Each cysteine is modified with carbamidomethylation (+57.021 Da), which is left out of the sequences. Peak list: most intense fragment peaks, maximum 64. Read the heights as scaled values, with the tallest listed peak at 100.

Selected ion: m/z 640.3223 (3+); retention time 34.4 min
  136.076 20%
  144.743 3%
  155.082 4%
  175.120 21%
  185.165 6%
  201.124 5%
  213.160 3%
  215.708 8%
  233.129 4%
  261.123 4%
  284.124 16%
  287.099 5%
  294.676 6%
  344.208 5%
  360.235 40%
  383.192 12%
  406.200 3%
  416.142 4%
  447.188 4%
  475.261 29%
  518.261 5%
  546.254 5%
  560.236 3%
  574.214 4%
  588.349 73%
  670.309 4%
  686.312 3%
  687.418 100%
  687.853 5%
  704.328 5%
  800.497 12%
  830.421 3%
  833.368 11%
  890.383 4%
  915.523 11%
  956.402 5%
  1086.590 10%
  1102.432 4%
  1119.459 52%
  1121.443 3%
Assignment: YPGEVSAEGNDIVIDGKR 0.99
Modifications: none | Elemental formula: C82H131N23O30 | Theoretical neutral mass: 1917.9432 Da | Error: +1.0 ppm | Matched intensity: 91% | Cleavages seen: 13 of 17 | Precursor neutral mass: 1917.945 Da | Order not fixed by the main ion series: Y1-P2, G3-E4, S6-A7, G16-K17
Assigned peaks:
136.08 → imm Y
155.08 → int. PG
175.12 → y1
185.17 → int. IV-CO
213.16 → int. IV
233.13 → a2
261.12 → b2
284.12 → int. PGE
287.10 → int. GND
294.68 → y5++
344.21 → y6++
360.24 → y3
383.19 → int. PGEV
416.14 → int. EGND
447.19 → b4
475.26 → y4
518.26 → a5
546.25 → b5
588.35 → y5
686.31 → b7-H2O
687.42 → y6
704.33 → b7
800.50 → y7
833.37 → b8
890.38 → b9
915.52 → y8
1086.59 → y10
1102.43 → b11-NH3
1119.46 → b11

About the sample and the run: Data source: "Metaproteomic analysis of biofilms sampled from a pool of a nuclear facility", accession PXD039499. Conditions of this sample: organism: biofilm bacterial community (Sphingomonas, Caulobacter, Acidovorax); material: biofilm scraped from pool wall; setting: storage pool for radioactive materials in a nuclear facility. Enzyme: trypsin. The experiment used Q Exactive HF as its mass spectrometer.